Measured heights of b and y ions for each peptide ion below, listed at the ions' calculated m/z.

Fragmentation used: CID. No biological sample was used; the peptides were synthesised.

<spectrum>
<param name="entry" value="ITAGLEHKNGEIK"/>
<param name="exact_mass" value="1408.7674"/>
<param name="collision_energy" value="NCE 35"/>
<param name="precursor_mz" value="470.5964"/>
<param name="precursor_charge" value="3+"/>
<productMz>147.113 195.123 215.139 260.197 286.176 343.198 344.703 361.695 389.239 413.233 425.743 446.261 456.282 477.754 511.275 534.296 560.304 562.807 575.796 585.324 598.325 632.338 648.849 688.399 722.383 825.458 954.500</productMz>
<height>0.014 0.003 0.136 0.082 0.016 0.006 0.018 0.005 0.005 0.072 0.017 0.046 0.034 0.003 0.025 0.014 0.017 0.163 0.208 0.011 1.000 0.058 0.840 0.006 0.004 0.001 0.001</height>
<label>"y1" "y3++" "b2" "y2" "b3" "b4" "y6++" "b7++" "y3" "y7++" "b8++" "y4" "b5" "y8++" "b10++" "y9++" "y5" "y10++" "b11++" "b6" "y11++" "b12++" "y12++" "y6" "b7" "y7" "y8"</label>
</spectrum>

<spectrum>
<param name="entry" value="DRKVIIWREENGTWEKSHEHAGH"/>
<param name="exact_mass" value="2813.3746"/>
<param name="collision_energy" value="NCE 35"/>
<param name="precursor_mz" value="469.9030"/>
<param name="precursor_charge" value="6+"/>
<productMz>134.082 136.571 141.070 156.077 167.104 184.084 200.619 211.101 213.098 242.494 250.153 258.781 272.135 275.622 284.135 301.479 304.520 306.695 344.152 344.493 356.554 363.237 387.668 399.568 400.230 406.520 421.194 440.202 442.582 451.715 456.277 459.209 480.597 497.224 499.299 499.604 516.236 533.286 534.327 540.238 550.237 583.252 595.313 598.849 609.276 612.383 635.286 638.327 659.800 663.370 687.296 688.311 697.312 710.036 720.391 725.467 735.007 745.332 748.902 755.722 772.702 774.328 798.737 799.426 809.853 844.423 848.423 868.102 874.375 887.109 892.466 900.456 902.423 911.546 952.425 956.987 1021.034 1031.465 1045.465 1064.550 1102.007 1197.601 1217.545 1301.649 1318.592</productMz>
<height>0.001 0.001 0.006 0.121 0.011 0.005 0.026 0.129 0.126 0.009 0.156 0.021 0.066 0.070 0.187 0.027 0.004 0.158 0.053 0.053 0.051 0.069 0.186 0.025 0.368 0.136 0.151 0.110 0.112 0.262 0.049 0.117 0.041 0.076 0.257 0.257 0.230 0.269 0.111 0.032 0.170 0.041 0.126 0.017 0.300 0.131 0.135 0.026 0.073 0.043 0.045 0.075 1.000 0.022 0.064 0.017 0.306 0.041 0.087 0.031 0.039 0.055 0.008 0.177 0.006 0.002 0.002 0.004 0.025 0.002 0.100 0.001 0.019 0.001 0.003 0.011 0.002 0.003 0.002 0.002 0.001 0.001 0.001 0.004 0.001</height>
<label>"b3+++" "b2++" "y4+++" "y1" "b4+++" "y5+++" "b3++" "y4++" "y2" "b6+++" "b4++" "y7+++" "b2" "y5++" "y3" "y8+++" "b7+++" "b5++" "y6++" "y9+++" "b8+++" "b6++" "y7++" "b9+++" "b3" "y10+++" "y4" "y11+++" "b10+++" "y8++" "b7++" "y12+++" "b11+++" "y13+++" "b4" "b12+++" "y9++" "b13+++" "b8++" "y14+++" "y5" "y15+++" "b14+++" "b9++" "y10++" "b5" "y16+++" "b15+++" "y11++" "b10++" "y6" "y12++" "y17+++" "b17+++" "b11++" "b6" "y18+++" "y13++" "b12++" "b18+++" "y19+++" "y7" "b19+++" "b13++" "y14++" "b20+++" "y21+++" "b21+++" "y15++" "b22+++" "b14++" "y22+++" "y8" "b7" "y16++" "b15++" "b16++" "y9" "y17++" "b17++" "y18++" "b19++" "y10" "b21++" "y11"</label>
</spectrum>

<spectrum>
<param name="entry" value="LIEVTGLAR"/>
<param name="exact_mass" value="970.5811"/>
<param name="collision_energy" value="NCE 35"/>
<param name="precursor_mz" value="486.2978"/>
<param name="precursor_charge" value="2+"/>
<productMz>175.119 227.175 246.156 259.158 356.218 359.240 373.214 416.262 429.756 455.286 517.309 556.334 613.356 616.378 726.440 745.420 797.477 858.504</productMz>
<height>0.024 0.337 0.065 0.007 0.155 0.036 0.036 0.295 0.021 0.183 0.305 0.171 0.021 0.238 0.044 1.000 0.029 0.014</height>
<label>"y1" "b2" "y2" "y5++" "b3" "y3" "y7++" "y4" "y8++" "b4" "y5" "b5" "b6" "y6" "b7" "y7" "b8" "y8"</label>
</spectrum>